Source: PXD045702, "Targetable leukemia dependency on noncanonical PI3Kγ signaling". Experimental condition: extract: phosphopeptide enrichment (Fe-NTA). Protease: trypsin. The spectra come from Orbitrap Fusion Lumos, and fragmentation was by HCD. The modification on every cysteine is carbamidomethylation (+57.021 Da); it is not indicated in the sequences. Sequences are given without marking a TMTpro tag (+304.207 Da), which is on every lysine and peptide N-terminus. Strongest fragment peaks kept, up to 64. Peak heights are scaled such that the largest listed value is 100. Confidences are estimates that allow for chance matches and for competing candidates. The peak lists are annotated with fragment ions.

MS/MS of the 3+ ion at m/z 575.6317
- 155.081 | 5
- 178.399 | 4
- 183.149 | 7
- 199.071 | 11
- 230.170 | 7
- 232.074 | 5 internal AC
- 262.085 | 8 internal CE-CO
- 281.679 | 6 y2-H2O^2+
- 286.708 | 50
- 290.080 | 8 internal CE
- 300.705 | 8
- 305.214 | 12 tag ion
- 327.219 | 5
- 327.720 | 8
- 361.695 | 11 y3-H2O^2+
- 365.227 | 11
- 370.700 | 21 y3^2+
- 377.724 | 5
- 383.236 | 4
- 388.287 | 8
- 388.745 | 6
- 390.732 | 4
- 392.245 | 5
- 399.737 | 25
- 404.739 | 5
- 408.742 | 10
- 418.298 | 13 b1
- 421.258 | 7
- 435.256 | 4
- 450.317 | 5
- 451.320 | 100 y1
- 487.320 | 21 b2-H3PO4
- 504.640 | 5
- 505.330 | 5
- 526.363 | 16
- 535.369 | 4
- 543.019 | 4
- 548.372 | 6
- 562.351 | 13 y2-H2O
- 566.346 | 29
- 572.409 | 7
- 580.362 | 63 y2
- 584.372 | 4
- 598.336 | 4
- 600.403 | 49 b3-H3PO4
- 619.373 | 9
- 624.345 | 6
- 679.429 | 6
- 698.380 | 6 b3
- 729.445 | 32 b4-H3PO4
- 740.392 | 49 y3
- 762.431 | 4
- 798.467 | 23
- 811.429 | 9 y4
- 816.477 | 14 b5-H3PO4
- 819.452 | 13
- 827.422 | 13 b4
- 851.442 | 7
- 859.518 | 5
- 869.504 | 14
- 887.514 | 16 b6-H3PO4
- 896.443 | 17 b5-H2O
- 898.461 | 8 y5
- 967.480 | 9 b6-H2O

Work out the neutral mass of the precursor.
Take the m/z, subtract 1.00728, multiply what remains by 3, and you get 1723.873 Da.

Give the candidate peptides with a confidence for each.
IS[Phospho]IESACEK 99%

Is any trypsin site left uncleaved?
The peptide contains none.

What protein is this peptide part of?
Mediator of RNA polymerase II transcription subunit 17 (MED17, Q9NVC6), residues 9 to 17.

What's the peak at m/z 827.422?
Peak m/z 827.422 -> b4: the first 4 residues (ISIE), charge 1+.